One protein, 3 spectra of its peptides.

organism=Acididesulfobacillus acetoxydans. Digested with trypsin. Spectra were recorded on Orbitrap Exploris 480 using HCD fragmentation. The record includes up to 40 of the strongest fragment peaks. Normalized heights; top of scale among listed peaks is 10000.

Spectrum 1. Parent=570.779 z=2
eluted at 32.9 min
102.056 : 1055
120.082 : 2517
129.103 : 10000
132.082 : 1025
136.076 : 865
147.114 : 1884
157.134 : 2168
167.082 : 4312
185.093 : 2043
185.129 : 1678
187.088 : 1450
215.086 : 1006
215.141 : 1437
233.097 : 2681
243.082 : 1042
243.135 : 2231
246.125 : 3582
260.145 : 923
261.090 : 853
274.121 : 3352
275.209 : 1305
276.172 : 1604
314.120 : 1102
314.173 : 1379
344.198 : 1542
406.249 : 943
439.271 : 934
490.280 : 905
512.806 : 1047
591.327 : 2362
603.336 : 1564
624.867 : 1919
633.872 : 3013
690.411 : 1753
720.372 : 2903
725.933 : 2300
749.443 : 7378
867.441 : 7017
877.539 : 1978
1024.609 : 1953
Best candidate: SWFETFAPR 0.99
Fragment ions: imm(E) 102.06; imm(F) 120.08; a_2 246.13; b_2 274.12; y_4 490.28; y_5 591.33; y_6 720.37; y_7 867.44
Looks chimeric with: EMALELFKPFVMKK, charge 3, m/z 570.99; its peaks: y_1 147.11; b_2 261.09; y_2 275.21; y_3 406.25; y_6 749.44; y_7 877.54; y_8 1024.61

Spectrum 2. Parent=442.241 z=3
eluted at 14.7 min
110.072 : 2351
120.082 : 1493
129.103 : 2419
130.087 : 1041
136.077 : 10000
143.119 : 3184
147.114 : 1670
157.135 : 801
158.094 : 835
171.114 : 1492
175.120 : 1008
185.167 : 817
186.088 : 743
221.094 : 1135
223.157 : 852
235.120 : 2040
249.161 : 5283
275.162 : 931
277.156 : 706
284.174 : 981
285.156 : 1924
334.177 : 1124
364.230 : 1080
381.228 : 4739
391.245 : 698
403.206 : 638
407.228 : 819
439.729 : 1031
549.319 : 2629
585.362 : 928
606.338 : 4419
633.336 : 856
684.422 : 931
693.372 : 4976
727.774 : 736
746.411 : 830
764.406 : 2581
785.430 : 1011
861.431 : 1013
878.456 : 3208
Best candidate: LYGLNASGPAPHK 0.99
Fragment ions: imm(H) 110.07; y_1-H2O 129.10; y_1-NH3 130.09; imm(Y) 136.08; GL-CO internal 143.12; y_1 147.11; NA-CO internal 158.09; GL internal 171.11; NA internal 186.09; YG internal 221.09; PH internal 235.12; a_2 249.16; y_5++ 275.16; b_2 277.16; y_2 284.17; GLN internal 285.16; b_3 334.18; y_3 381.23; y_9++ 439.73; y_5 549.32; y_6 606.34; y_7 693.37; y_8 764.41; y_9-NH3 861.43; y_9 878.46

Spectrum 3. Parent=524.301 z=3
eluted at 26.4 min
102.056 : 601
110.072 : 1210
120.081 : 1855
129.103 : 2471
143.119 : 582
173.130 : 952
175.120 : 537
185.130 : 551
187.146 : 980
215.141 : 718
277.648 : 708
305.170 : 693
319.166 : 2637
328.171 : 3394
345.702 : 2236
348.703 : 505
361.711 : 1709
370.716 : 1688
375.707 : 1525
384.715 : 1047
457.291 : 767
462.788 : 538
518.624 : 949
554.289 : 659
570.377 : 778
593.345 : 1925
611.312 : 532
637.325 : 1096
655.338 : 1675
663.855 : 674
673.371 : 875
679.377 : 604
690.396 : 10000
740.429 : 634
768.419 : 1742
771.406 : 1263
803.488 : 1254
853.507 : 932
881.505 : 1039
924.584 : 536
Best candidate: RPYHTIIPGFLTR 0.99
Fragment ions: imm(H) 110.07; imm(F) 120.08; y_1 175.12; TI-CO internal 187.15; TI internal 215.14; b_4++ 277.65; b_5-H2O++ 319.17; b_5++ 328.17; y_6++ 345.70; b_6-H2O++ 375.71; b_6++ 384.72; prec-NH3+++ 518.62; b_4 554.29; y_5 593.35; b_5-H2O 637.33; b_5 655.34; y_6-NH3 673.37; y_6 690.40; a_6 740.43; b_6 768.42; y_7 803.49; a_7 853.51; b_7 881.51

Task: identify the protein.
Acylase ACY 1 (DEACI_1130, A0A8S0XVS0).

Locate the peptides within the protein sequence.
LYGLNASGPAPHK (80-92), SWFETFAPR (178-186), RPYHTIIPGFLTR (413-425).

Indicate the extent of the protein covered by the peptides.
Sequence coverage: 35/535 residues, 7%.